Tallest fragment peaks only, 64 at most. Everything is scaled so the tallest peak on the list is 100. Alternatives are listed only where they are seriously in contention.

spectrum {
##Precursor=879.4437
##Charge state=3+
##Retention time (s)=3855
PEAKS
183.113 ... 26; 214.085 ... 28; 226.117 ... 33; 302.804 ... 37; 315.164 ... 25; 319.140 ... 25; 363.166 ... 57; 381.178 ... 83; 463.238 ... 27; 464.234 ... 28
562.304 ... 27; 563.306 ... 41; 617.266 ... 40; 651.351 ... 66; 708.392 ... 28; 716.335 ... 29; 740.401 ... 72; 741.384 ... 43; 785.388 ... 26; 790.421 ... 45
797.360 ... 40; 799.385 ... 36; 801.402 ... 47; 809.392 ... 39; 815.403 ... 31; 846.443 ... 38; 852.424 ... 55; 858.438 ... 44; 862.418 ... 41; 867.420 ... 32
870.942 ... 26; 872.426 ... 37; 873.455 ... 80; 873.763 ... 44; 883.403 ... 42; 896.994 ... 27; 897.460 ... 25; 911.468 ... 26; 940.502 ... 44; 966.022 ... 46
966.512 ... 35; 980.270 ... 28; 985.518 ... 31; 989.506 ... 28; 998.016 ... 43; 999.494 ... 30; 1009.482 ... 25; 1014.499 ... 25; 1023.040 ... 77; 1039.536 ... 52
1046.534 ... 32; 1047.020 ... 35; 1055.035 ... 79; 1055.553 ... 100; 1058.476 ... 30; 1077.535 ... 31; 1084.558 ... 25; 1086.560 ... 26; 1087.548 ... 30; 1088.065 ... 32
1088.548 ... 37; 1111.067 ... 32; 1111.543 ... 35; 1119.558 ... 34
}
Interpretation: [Gln->pyro-Glu]-QVSTENDSTLVHRFPLLVGHM[Oxidation]EK [0.90]
Molecular formula: C115H182N32O37S
Precursor mass error: +1.1 ppm
Share of listed intensity explained: 39%
Backbone bonds with an ion: 10 of 22
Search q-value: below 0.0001
Species: Mus musculus
Order taken from the database: Q1-T4, T9-L10, H12-F14, P15-L17, G19-K23
Matched peaks: 617.27 y(5), 716.34 y(6) +V, 1039.54 y(9) +PLL, 740.40 y(12)²⁺ +HRF, 896.99 y(15)²⁺ +TLV, 940.50 y(16)²⁺ +S, 998.02 y(17)²⁺ +D, 1055.04 y(18)²⁺ +N, 1119.56 y(19)²⁺ +E, 1058.48 b(10), 799.39 b(14)²⁺, 463.24 y(8)-NH3²⁺, 708.39 y(12)-CH4SO²⁺, 966.02 y(17)-CH4SO²⁺, 989.51 y(17)-NH3²⁺, 1023.04 y(18)-CH4SO²⁺, 1046.53 y(18)-NH3²⁺, 1111.07 y(19)-NH3²⁺, 381.18 b(4)-H2O, 183.11 a(2), 873.46 p-H2O³⁺, 873.76 p-NH3³⁺

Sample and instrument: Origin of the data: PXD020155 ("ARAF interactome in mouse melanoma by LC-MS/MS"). Sample origin: Mus musculus. Experimental condition: strain: NRAS-mutated mouse melanoma cells; material: cultured melanoma cells; medium: HAM F-12 with 10% fetal bovine serum; extract: anti-ARAF immunoprecipitation, on-bead tryptic digest. Digestion enzyme: trypsin. Acquisition: HCD on Q Exactive HF-X.